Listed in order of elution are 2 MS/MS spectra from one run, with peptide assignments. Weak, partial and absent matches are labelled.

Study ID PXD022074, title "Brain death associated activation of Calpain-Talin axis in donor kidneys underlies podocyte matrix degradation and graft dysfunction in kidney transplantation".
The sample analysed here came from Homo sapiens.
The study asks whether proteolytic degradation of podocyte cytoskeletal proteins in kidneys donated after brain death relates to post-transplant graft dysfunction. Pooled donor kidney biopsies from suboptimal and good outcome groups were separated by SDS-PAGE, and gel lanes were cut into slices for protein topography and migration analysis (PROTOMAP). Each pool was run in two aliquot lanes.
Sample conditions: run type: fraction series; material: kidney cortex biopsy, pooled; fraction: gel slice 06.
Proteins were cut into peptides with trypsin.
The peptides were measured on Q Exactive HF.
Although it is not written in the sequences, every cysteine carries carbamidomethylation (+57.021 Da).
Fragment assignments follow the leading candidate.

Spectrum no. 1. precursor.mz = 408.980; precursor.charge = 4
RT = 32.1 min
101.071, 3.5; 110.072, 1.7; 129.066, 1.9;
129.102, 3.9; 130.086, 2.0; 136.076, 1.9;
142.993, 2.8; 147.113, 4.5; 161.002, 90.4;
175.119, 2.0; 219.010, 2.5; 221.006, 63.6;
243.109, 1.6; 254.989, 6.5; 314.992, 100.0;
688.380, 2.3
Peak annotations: 147.113 = y1 +K; 688.380 = y12²⁺; 129.102 = y1-H2O; 130.086 = y1-NH3
Candidate: KEAESSPFVERLLK [0.60]

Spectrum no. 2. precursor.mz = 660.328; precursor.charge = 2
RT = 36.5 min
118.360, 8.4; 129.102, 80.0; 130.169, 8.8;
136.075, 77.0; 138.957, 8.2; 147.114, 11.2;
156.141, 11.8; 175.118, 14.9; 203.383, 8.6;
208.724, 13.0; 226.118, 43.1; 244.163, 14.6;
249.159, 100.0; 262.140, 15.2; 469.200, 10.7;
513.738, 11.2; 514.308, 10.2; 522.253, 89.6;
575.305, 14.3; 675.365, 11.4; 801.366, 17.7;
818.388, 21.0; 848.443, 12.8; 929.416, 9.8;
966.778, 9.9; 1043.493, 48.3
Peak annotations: 147.114 = y1 +K; 262.140 = y2 +D; 575.305 = y5 +ALE; 818.388 = y7 +QD; 1043.493 = y9 +PQ; 522.253 = y9²⁺; 129.102 = y1-H2O; 801.366 = y7-NH3; 929.416 = y8-NH3; 513.738 = y9-NH3²⁺; 249.159 = a2; 226.118 = internal-PQ; 469.200 = internal-PQQD; 136.075 = imm(Y)
Candidate: YIPQQDALEDK [0.95]
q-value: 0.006